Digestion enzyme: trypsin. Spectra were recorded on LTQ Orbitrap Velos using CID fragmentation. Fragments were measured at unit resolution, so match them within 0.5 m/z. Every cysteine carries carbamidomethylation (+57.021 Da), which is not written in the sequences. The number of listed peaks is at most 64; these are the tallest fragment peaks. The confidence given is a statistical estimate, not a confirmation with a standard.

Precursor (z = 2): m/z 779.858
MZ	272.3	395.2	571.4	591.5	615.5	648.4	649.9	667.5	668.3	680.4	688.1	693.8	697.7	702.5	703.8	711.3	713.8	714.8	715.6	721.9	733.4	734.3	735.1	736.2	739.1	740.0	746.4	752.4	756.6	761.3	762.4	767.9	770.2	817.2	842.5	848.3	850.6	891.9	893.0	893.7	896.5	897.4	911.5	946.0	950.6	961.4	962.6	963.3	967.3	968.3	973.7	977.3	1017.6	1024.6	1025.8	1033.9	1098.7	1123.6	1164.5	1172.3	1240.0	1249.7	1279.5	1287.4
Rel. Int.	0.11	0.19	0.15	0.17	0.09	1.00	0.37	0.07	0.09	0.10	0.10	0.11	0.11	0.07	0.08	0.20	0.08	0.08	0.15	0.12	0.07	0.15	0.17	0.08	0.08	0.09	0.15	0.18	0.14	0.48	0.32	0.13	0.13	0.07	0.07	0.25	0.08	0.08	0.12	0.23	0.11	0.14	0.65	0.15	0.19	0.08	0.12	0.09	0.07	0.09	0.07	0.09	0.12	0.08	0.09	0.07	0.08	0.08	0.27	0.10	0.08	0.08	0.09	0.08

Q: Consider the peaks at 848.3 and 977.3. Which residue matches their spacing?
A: With a residue mass of 129.0, glutamate (E) matches the gap of 129.0.

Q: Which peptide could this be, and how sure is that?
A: YALSFESLGPVDM[Oxidation]N
Assignment confidence: high, 99%
Close rivals: none in contention

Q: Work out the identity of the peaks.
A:
mz,ion
395.2,y3
648.4,y6
711.3,b6
761.3,y7
848.3,y8
911.5,b8
950.6,b9-18
968.3,b9
977.3,y9
1164.5,b11
1279.5,b12

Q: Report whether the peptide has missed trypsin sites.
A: None.